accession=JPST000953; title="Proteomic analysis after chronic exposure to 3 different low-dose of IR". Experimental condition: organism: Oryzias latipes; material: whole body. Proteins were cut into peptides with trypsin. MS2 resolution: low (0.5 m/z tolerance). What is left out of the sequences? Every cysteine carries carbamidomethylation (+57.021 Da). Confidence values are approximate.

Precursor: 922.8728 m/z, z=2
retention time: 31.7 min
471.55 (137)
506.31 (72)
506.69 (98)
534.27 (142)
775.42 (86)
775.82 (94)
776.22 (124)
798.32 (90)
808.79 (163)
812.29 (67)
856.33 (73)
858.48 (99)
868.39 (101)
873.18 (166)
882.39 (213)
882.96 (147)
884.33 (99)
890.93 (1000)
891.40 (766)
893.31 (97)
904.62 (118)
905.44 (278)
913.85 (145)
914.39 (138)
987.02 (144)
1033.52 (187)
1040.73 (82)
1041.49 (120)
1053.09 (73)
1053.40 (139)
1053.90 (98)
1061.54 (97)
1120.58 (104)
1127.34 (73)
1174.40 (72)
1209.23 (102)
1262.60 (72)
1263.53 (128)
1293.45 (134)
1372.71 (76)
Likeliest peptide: FM[Oxidation]CQGGDFTNHDGTGGK, very likely
Elemental formula: C75H109N23O28S2; Calculated mass: 1843.7254 Da; Error: +3.1 ppm; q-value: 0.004; Precursor neutral mass: 1843.731 Da; Residues the ladder does not order: F1-M2, C3-Q4, G5-D7, F8-N10, D12-K17
Fragment assignments:
ion	m/z
y6	534.27
y15(2+)	775.82
b7	812.29
y9-H2O	868.39
p-H2O(2+)	913.85
y10	1033.52
b10	1174.40
y13	1262.60
b11-H2O	1293.45
y14-H2O	1372.71